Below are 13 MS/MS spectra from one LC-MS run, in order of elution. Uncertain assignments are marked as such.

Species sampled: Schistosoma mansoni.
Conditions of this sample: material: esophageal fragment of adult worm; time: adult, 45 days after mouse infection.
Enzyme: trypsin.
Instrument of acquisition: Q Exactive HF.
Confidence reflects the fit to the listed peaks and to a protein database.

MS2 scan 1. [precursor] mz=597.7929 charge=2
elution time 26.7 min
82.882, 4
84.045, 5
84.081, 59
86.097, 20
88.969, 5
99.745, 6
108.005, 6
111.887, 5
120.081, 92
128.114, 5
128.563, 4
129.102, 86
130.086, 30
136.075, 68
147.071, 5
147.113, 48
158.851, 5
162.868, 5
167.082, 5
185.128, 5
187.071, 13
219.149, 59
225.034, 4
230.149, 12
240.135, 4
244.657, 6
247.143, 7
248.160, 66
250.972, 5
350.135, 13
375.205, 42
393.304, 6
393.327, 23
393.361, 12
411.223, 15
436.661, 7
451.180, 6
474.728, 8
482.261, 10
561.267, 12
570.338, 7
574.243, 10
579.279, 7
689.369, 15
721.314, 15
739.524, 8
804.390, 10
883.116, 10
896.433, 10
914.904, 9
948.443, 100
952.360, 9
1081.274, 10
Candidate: VFGSDKGEPMK 0.99
Calculated mass: 1193.5751 Da
Order not shown by the fragments: V1-F2, G3-S4, G7-E8, P9-M10
Ion assignments:
  147.113 y1
  375.205 y3
  561.267 y5
  689.369 y6
  804.390 y7
  948.443 y9
  474.728 y9^2
  247.143 b2
  129.102 y1-H2O
  130.086 y1-NH3
  219.149 a2
  187.071 internal GE
  84.045 immonium E-H2O
  84.081 immonium K-NH3
  120.081 immonium F

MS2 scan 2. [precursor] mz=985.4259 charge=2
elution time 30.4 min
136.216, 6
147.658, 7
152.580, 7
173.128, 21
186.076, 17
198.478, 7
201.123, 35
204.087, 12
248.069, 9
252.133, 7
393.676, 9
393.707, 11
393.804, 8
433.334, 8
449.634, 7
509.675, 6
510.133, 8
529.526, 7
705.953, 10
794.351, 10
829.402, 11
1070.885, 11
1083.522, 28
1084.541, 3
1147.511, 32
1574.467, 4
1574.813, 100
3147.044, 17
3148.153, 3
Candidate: TVLC[Carbamidomethyl]SM[Oxidation]DPQQAEYHM[Oxidation]K 0.60; another sequence or form 0.40
Ion assignments:
  794.351 y6
  1147.511 y9
  201.123 b2
  1083.522 y9-CH4SO
  173.128 a2
  510.133 internal C[Carbamidomethyl]SM[Oxidation]D

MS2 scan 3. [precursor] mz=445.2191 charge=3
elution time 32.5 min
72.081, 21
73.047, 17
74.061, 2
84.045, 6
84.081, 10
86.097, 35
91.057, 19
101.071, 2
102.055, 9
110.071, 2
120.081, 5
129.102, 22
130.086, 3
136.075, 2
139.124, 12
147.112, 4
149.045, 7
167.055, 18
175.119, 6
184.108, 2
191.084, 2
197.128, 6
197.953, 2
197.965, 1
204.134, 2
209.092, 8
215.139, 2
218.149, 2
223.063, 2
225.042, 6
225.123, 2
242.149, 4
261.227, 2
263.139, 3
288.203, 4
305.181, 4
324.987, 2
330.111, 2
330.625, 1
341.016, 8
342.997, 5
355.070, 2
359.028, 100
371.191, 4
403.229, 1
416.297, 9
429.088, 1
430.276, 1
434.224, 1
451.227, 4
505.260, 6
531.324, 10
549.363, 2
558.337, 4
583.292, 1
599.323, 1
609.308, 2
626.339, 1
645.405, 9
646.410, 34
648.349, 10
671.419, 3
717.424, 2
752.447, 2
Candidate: IQELESEAESAK 0.90
Calculated mass: 1332.6409 Da
Order not shown by the fragments: I1-Q2, L4-E7
Ion assignments:
  147.112 y1
  74.061 y1^2
  218.149 y2
  305.181 y3
  434.224 y4
  505.260 y5
  242.149 b2
  371.191 b3
  129.102 y1-H2O
  130.086 y1-NH3
  225.123 b2-NH3
  84.045 immonium E-H2O
  84.081 immonium K-NH3
  86.097 immonium L/I
  101.071 immonium Q
  102.055 immonium E

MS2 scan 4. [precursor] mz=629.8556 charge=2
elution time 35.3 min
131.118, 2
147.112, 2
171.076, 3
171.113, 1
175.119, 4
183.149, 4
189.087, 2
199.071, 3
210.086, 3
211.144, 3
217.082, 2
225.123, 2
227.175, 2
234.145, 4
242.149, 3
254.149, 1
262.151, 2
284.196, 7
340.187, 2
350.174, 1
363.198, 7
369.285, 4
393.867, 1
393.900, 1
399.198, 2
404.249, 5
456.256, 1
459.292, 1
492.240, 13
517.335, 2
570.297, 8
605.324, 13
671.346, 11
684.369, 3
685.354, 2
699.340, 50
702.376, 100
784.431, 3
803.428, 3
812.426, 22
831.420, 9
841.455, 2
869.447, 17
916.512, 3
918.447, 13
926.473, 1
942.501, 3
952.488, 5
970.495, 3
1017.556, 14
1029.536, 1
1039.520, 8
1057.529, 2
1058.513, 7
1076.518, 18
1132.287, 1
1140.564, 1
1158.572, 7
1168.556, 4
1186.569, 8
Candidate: IQTLNTEAAAVK 0.85; another sequence or form 0.15
Calculated mass: 1257.6929 Da
Order not shown by the fragments: I1-Q2, N5-E7, A10-V11
Ion assignments:
  147.112 y1
  459.292 y5
  803.428 y8
  916.512 y9
  1017.556 y10
  242.149 b2
  942.501 b9
  225.123 b2-NH3
Another precursor seems to contribute: VRAENELGTSEPLETSR (3+), giving y1 175.119, y2 262.151, y3 363.198, b4 456.256, y4 492.240, b5 570.297, y5 605.324, b6 699.340, y6 702.376, b7 812.426, y7 831.420, b8 869.447, y8 918.447, b9 970.495, b10 1057.529, y10 1076.518, b11 1186.569

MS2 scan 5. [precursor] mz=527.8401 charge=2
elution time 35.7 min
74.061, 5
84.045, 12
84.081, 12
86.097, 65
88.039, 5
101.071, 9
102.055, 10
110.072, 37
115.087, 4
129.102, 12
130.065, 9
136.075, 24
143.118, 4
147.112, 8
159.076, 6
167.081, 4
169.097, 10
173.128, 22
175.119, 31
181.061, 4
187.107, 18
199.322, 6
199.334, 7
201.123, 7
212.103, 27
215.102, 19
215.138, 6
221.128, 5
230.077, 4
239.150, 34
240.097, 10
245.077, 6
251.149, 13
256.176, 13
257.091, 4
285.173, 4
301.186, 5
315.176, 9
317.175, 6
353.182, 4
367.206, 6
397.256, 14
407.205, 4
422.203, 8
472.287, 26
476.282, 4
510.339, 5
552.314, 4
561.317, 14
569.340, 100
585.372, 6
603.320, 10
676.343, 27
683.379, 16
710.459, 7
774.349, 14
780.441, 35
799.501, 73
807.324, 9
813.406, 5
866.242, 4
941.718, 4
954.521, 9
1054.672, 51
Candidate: VRPLLTVTR 0.85; another sequence or form 0.15
Calculated mass: 1053.6659 Da
Order not shown by the fragments: V1-R2, P3-L5, T6-T8
Ion assignments:
  175.119 y1
  476.282 y4
  799.501 y7
  256.176 b2
  239.150 b2-NH3
  1054.672 p
  74.061 immonium T
  86.097 immonium L/I
Another precursor seems to contribute: VDETVIHLK (2+), giving y1 147.112, b2 215.102, y3 397.256, y4 510.339, y6 710.459, y8 954.521

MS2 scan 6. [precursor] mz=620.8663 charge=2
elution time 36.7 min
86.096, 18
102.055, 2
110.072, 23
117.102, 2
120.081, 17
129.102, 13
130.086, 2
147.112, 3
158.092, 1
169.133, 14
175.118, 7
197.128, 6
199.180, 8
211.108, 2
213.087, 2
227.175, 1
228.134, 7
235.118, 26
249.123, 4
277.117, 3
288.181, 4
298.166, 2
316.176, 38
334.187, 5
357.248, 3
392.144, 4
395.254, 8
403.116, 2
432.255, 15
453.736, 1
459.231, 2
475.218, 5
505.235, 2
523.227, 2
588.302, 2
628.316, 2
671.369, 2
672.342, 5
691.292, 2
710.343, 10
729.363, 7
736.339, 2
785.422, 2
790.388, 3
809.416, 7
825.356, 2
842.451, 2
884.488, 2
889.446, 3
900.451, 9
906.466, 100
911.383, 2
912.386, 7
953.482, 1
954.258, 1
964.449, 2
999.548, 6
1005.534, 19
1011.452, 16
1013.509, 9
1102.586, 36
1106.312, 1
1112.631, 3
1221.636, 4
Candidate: KLNESVVNPLK 0.90
Calculated mass: 1239.7187 Da
Species: Schistosoma mansoni
Order not shown by the fragments: N3-V6, V7-N8, P9-L10
Ion assignments:
  147.112 y1
  357.248 y3
  999.548 y9
  1112.631 y10
  671.369 b6
  884.488 b8
  129.102 y1-H2O
  130.086 y1-NH3
  86.096 immonium L/I
  102.055 immonium E
Another precursor seems to contribute: HPVPVYDISGR (2+), giving y1 175.118, b2 235.118, b3 334.187, y4 432.255, y6 710.343, y7 809.416, y8 906.466, y9 1005.534, y10 1102.586

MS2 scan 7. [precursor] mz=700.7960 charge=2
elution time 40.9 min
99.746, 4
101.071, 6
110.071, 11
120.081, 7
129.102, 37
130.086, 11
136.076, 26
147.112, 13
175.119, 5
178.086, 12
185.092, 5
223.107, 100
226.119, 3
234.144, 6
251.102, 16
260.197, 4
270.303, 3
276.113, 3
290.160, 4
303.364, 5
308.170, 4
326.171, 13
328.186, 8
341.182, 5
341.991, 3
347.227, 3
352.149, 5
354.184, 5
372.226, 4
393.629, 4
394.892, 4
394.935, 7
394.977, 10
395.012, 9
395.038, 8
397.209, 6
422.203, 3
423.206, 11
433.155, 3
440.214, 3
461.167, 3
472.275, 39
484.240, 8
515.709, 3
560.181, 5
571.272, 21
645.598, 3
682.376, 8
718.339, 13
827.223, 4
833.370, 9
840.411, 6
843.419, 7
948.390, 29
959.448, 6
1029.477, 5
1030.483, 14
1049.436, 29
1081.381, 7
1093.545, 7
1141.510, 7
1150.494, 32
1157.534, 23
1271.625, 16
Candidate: SYTTDDFSSYSK 0.99
Calculated mass: 1399.5780 Da
Order not shown by the fragments: S1-Y2
Ion assignments:
  147.112 y1
  234.144 y2
  397.209 y3
  484.240 y4
  571.272 y5
  718.339 y6
  833.370 y7
  948.390 y8
  1049.436 y9
  1150.494 y10
  251.102 b2
  352.149 b3
  129.102 y1-H2O
  130.086 y1-NH3
  223.107 a2
  433.155 internal TTDD
  120.081 immonium F
  136.076 immonium Y

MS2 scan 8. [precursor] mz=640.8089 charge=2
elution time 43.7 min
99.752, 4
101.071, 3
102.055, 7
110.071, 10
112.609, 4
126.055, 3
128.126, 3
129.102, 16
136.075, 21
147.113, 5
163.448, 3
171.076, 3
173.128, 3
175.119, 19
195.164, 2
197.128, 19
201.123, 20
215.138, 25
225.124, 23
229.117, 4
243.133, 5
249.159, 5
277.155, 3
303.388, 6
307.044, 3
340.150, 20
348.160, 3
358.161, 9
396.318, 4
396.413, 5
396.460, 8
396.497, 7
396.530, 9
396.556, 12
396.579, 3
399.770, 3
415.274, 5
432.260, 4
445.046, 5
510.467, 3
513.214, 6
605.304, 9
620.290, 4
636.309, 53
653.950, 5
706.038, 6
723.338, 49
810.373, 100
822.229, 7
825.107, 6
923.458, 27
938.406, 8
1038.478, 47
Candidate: ELDLSSPSNYR 0.99
Calculated mass: 1279.6044 Da
Species: Schistosoma mansoni
Order not shown by the fragments: E1-L2, P7-Y10
Ion assignments:
  175.119 y1
  636.309 y5
  723.338 y6
  810.373 y7
  923.458 y8
  1038.478 y9
  243.133 b2
  358.161 b3
  225.124 b2-H2O
  340.150 b3-H2O
  102.055 a1
  215.138 a2
  173.128 internal LS-CO
  201.123 internal LS
  229.117 internal LD
  136.075 immonium Y

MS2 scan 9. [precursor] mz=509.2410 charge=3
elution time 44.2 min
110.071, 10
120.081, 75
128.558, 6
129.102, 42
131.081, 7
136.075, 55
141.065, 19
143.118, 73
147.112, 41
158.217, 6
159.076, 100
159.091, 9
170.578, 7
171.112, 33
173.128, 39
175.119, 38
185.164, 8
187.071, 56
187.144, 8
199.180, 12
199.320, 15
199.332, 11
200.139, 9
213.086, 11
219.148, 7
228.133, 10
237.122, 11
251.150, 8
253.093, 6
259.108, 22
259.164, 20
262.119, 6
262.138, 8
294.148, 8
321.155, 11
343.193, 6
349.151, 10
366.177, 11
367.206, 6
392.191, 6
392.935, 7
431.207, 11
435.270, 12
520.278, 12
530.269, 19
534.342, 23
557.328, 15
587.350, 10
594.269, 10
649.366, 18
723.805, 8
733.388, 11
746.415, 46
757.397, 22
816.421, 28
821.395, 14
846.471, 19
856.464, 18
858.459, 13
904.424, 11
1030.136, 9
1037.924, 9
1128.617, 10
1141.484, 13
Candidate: DAASGGFVNLYHM[Oxidation]K 0.90
Calculated mass: 1524.7031 Da
Species: Schistosoma mansoni
Order not shown by the fragments: D1-A2, A3-V8, N9-L10
Ion assignments:
  147.112 y1
  294.148 y2
  431.207 y3
  594.269 y4
  821.395 y6
  187.071 b2
  129.102 y1-H2O
  367.206 y3-CH4SO
  530.269 y4-CH4SO
  757.397 y6-CH4SO
  856.464 y7-CH4SO
  159.076 a2
  262.119 internal GGF
  349.151 internal SGGF
  110.071 immonium H
  120.081 immonium F
  136.075 immonium Y
Another precursor seems to contribute: IHDPSQTPDVFIR (3+), giving y1 175.119, b2 251.150, b3 366.177, y3 435.270, y4 534.342, y5 649.366, y6 746.415

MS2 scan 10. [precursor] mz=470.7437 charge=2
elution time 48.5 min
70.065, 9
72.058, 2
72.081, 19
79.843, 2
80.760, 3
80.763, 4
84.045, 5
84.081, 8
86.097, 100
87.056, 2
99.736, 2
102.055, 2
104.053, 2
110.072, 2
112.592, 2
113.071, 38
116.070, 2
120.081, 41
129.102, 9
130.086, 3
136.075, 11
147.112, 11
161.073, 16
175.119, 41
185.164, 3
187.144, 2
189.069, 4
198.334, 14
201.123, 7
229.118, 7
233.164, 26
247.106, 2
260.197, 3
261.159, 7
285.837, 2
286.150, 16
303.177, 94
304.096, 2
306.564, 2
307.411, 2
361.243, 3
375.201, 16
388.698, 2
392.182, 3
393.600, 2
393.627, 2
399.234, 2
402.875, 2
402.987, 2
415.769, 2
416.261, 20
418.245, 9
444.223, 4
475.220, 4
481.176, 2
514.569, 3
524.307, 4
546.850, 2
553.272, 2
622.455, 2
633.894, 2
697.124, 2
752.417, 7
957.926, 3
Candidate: GMDLYTLK 0.99
Calculated mass: 939.4736 Da
Species: Schistosoma mansoni
Order not shown by the fragments: G1-M2
Ion assignments:
  147.112 y1
  260.197 y2
  361.243 y3
  524.307 y4
  752.417 y6
  189.069 b2
  304.096 b3
  129.102 y1-H2O
  130.086 y1-NH3
  161.073 a2
  392.182 internal DLY
  84.081 immonium K-NH3
  86.097 immonium L/I
  104.053 immonium M
  136.075 immonium Y

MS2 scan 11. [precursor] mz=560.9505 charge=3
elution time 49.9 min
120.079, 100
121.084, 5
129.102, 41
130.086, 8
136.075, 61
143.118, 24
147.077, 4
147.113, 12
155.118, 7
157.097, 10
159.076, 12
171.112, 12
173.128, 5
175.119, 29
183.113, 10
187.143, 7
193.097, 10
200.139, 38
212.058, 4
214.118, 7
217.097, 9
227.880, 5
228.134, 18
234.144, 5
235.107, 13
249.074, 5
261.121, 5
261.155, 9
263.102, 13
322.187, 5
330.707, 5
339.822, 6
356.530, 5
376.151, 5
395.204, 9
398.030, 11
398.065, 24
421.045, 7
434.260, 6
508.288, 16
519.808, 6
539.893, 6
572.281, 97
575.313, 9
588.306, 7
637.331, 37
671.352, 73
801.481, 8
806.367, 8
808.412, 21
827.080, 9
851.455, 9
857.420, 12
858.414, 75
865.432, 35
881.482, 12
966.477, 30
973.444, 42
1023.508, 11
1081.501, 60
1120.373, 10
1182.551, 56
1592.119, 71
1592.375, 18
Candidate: TGINLTDTGHVSYFR 0.99
Calculated mass: 1679.8267 Da
Species: Schistosoma mansoni
Order not shown by the fragments: T1-G2, I3-L5, S12-Y13
Ion assignments:
  175.119 y1
  322.187 y2
  572.281 y4
  671.352 y5
  808.412 y6
  865.432 y7
  966.477 y8
  1081.501 y9
  1182.551 y10
  159.076 b2
  143.118 internal GI-CO
  171.112 internal GI
  200.139 internal IN-CO
  228.134 internal IN
  395.204 internal TGHV
  120.079 immonium F
  136.075 immonium Y
  121.084 immonium F iso1

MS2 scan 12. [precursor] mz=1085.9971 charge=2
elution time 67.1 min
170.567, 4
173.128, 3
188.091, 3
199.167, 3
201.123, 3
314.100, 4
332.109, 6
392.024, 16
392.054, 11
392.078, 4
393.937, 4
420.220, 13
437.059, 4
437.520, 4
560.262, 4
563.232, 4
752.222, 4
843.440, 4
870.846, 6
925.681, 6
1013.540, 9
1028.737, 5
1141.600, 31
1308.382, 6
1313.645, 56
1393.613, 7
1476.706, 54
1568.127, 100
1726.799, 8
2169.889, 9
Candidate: LSDESYYGDQGLYFISASR 0.90
Calculated mass: 2169.9855 Da
Order not shown by the fragments: L1-S2, D3-E4, S5-Y6, G8-D9, G11-L12, Y13-I15, S16-R19
Ion assignments:
  420.220 y4
  843.440 y7
  1013.540 y9
  1141.600 y10
  1313.645 y12
  1476.706 y13
  1726.799 y15
  201.123 b2
  173.128 a2
  314.100 internal SDE-H2O
  332.109 internal SDE

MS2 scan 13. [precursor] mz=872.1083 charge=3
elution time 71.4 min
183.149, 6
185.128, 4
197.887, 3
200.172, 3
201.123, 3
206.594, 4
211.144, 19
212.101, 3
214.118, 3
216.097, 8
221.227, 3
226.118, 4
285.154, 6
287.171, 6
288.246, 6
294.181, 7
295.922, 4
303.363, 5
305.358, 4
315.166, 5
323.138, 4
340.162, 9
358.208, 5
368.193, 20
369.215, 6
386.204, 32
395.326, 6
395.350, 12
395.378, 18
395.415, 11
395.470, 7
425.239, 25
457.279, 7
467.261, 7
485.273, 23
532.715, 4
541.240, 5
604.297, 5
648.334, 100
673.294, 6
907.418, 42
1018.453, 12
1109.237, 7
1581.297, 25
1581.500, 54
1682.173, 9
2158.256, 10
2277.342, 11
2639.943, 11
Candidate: TGGVAVPLVDPNQFALQGSDPQEFK 0.90
Calculated mass: 2613.3075 Da
Species: Schistosoma mansoni
Order not shown by the fragments: T1-G3, P7-Q17, G18-D20, P21-E23, F24-K25
Ion assignments:
  294.181 y2
  648.334 y5
  907.418 y8
  216.097 b3
  315.166 b4
  386.204 b5
  485.273 b6
  1018.453 y9-NH3
  368.193 b5-H2O
  467.261 b6-H2O
  287.171 a4
  358.208 a5
  457.279 a6
  183.149 internal PL-CO
  185.128 internal AL
  211.144 internal PL
  214.118 internal GGV
  226.118 internal PQ
  285.154 internal GGVA
  340.162 internal PNQ
  425.239 internal PLVD